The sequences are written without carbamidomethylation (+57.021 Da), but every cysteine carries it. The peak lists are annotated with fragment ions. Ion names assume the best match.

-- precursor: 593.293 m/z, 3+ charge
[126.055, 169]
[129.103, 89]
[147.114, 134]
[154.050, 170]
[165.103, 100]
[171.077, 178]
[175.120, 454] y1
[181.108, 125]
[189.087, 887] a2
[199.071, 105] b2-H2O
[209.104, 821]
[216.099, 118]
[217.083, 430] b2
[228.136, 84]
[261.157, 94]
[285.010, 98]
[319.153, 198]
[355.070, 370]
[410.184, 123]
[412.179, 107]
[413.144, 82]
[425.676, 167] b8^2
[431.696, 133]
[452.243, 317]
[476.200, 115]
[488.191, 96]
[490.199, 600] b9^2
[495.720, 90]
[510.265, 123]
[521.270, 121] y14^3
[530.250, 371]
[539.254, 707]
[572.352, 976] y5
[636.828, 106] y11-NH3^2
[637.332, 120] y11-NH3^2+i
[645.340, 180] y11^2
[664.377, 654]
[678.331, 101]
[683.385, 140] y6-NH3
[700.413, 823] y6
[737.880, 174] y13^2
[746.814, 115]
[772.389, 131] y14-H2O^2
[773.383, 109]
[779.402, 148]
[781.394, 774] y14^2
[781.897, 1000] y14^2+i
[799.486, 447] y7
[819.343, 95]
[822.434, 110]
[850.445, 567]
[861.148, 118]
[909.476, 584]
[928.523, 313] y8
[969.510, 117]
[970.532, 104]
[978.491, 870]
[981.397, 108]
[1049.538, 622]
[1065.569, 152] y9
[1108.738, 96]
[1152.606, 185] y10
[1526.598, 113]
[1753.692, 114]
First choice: SESGQHSHEVQGLLNR (confidence 99%)
Modifications: none | Chemical formula: C72H116N26O27 | Calculated monoisotopic mass: 1776.8503 Da | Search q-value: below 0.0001 | Residues the ladder does not order: S1-E2, G4-Q5, G12-N15

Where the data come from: Organism: Mus musculus. Conditions of this sample: strain: EL4; tumor type: T cell lymphoma; extract: membrane-enriched fraction. Protein digestion was performed with trypsin. The instrument was Q Exactive, and the fragmentation method was HCD.